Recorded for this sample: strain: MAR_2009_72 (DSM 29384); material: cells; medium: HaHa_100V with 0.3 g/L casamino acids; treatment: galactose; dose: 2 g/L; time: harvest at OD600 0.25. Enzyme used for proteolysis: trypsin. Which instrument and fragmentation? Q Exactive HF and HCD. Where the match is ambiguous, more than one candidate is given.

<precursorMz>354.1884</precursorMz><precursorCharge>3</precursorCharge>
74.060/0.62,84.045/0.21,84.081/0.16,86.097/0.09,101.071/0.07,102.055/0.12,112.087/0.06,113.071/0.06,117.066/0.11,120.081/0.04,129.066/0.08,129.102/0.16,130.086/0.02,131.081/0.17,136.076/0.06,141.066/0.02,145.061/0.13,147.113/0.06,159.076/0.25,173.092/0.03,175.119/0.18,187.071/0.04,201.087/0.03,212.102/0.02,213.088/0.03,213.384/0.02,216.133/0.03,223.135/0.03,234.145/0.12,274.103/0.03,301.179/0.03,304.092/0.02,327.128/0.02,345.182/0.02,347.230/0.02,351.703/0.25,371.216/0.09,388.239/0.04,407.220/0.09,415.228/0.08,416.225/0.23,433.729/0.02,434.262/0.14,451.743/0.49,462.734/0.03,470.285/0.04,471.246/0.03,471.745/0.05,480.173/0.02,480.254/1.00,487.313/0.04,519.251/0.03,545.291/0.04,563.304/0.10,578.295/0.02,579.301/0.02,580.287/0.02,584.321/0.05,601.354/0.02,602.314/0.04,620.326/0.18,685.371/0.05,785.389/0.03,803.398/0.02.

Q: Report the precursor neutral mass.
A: Using (m/z − 1.00728) × 3, the mass is 1059.543 Da.

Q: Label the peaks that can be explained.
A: {"175.119": "y1", "388.239": "y3", "487.313": "y4", "601.354": "y5", "301.179": "y5(2+)", "351.703": "y6(2+)", "416.225": "y7(2+)", "451.743": "y8(2+)", "480.254": "y9(2+)", "159.076": "b2", "371.216": "y3-NH3", "470.285": "y4-NH3", "584.321": "y5-NH3", "685.371": "y6-NH3", "407.220": "y7-H2O(2+)", "471.246": "y9-H2O(2+)", "471.745": "y9-NH3(2+)", "141.066": "b2-H2O", "212.102": "b3-H2O", "74.060": "a1", "131.081": "a2", "101.071": "GA-CO internal", "129.066": "GA internal", "173.092": "AE-CO internal", "201.087": "AE internal", "84.045": "E-H2O immonium", "102.055": "E immonium", "112.087": "R-NH3 immonium"}

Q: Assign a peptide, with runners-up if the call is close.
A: TGAETNVGRR
Conf.: 99%
Lower-ranked matches: -